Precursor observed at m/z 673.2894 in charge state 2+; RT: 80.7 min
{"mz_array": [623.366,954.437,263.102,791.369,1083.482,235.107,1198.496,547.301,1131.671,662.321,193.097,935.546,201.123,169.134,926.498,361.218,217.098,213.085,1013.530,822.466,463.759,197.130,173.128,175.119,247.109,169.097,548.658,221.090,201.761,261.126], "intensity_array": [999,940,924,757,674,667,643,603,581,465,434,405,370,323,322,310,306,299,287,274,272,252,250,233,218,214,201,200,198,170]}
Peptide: FDEYEDWSVR
Certainty: firm
PTMs: none; Chemical formula: C61H80N14O21; Monoisotopic mass: 1344.5622 Da; Backbone bonds with an ion: 8 of 9; Protein: Peptidase metallopeptidase domain-containing protein (RvY_16361-1, A0A1D1VY69); Protein's organism: Ramazzottius varieornatus; Precursor neutral mass: 1344.564 Da
Fragment ions: 954.437 y7; 263.102 b2; 791.369 y6; 1083.482 y8; 235.107 a2; 1198.496 y9; 547.301 y4; 662.321 y5; 361.218 y3; 175.119 y1

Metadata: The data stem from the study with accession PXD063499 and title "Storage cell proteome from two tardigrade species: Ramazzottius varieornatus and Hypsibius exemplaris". Species listed for the study: Ramazzottius varieornatus and Hypsibius exemplaris. Proteins were cut into peptides with trypsin. Spectra from Orbitrap Exploris 480, fragmentation method HCD.